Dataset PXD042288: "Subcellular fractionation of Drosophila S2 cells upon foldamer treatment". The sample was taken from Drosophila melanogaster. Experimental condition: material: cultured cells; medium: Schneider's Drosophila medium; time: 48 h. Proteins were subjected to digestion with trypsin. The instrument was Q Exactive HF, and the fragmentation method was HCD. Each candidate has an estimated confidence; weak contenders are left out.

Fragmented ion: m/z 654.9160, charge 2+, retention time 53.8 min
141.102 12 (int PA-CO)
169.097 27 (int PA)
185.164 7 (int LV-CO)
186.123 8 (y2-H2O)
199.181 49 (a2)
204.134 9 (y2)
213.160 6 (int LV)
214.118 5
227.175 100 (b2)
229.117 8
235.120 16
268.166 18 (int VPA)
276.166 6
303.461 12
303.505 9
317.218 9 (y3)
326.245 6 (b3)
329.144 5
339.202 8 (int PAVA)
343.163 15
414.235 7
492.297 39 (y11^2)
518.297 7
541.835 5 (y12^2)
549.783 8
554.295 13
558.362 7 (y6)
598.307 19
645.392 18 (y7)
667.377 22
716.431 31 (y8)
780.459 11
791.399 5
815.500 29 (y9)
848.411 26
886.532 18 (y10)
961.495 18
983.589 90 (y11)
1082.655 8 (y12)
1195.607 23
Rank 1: ILVPAVASGAIIGK, 0.99
Chemical formula: C61H109N15O16 | Calculated monoisotopic mass: 1307.8177 Da | Share of listed intensity explained: 68% | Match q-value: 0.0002
Further peaks fit a co-eluting peptide: LDNVVILPHIGSADIETR, charge 3, m/z 654.70; its peaks: b2 at 229.117; y2 at 276.166; b3 at 343.163; y4 at 518.297; y8 at 848.411; y9 at 961.495; y11 at 1195.607